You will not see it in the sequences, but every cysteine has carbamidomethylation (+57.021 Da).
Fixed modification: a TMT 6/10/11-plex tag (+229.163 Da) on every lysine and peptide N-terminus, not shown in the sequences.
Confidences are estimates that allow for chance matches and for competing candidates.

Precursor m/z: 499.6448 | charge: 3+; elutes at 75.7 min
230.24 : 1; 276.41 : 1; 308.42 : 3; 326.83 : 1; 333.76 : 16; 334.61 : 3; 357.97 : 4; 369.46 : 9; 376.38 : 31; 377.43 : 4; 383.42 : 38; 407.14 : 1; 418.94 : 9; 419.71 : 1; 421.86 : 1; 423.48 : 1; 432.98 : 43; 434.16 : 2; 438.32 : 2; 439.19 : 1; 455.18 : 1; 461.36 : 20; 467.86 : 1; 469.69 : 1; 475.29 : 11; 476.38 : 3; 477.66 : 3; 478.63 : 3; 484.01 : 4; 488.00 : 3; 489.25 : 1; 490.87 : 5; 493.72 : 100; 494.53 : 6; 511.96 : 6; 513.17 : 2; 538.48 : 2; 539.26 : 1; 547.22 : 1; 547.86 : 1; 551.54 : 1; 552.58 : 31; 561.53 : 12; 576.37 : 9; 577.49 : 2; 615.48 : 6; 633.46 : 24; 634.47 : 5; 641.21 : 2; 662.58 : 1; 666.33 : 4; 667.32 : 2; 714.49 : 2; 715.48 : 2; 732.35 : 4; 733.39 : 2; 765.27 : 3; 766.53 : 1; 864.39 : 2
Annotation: y1+ +K 376.38; y2+ +V 475.29; y3+ +T 576.37; y4+ +G 633.46; y5+ +V 732.35; b2+ +AH 438.32; b4+ +LD 666.33; b4++ 333.76; b5+ +V 765.27; b5++ 383.42; b6++ +V 432.98; b7++ +G 461.36; b8++ +T 511.96; b9++ +V 561.53; y4-H2O+ 615.48; b9-H2O++ 552.58; precursor-H2O+++ 493.72; y1+ 13C 377.43; y2+ 13C 476.38; y3+ 13C 577.49; y4+ 13C 634.47; b4+ 13C 667.32; y5+ 13C 733.39
Peptide matches:
1. AHLDVVGTVK: 0.99
Calculated mass: 1495.9128 Da | Mass error: -0.2 ppm | Bonds covered: 7 of 9 | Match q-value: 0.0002 | Protein: Cancer susceptibility candidate protein 1 (PAPYR_5286, A0ABQ8UM48) | Residues: 528-537

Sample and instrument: In terms of species, the sample is from Paratrimastix pyriformis. Recorded for this sample: material: cells; tmt channels: differential centrifugation subcellular fractions (LOPIT). The proteins were cleaved with trypsin. Note that the data were acquired on Orbitrap Fusion with CID fragmentation. Low-resolution MS/MS; allow 0.5 m/z on fragment masses.